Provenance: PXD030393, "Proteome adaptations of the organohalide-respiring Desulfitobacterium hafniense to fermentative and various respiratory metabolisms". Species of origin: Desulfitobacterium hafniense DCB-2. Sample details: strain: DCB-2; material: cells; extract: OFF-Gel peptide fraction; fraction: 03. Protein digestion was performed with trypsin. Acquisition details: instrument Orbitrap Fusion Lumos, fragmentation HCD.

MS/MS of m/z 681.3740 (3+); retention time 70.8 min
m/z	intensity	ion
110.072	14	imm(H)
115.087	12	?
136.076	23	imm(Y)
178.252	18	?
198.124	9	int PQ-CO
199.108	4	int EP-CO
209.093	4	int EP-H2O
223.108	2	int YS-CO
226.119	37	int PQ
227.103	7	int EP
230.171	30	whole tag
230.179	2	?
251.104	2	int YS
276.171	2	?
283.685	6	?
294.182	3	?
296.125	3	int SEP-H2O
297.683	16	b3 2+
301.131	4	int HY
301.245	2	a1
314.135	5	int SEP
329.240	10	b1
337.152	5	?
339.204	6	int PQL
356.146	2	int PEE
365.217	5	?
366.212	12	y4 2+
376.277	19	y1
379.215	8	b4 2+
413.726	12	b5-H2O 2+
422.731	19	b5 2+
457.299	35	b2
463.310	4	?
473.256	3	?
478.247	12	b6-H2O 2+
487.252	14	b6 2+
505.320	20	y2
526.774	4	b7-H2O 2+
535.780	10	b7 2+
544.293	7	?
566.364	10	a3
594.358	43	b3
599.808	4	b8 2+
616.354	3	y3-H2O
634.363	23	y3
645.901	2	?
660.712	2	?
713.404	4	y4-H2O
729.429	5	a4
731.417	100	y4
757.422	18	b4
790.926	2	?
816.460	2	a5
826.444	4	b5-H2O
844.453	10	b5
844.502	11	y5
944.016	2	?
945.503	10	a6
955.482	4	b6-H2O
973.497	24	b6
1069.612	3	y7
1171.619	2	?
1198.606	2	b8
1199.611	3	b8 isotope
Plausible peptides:
1) [+229.1629]-VQHYSEPQLPEEK[+229.1629] | very high, 99%
Theoretical neutral mass: 2041.0886 Da | Error: +5.7 ppm | Explained intensity: 89% | Bond coverage: 12 of 12 | Species: Desulfitobacterium hafniense | Neutral mass: 2041.100 Da | Order not shown by the fragments: none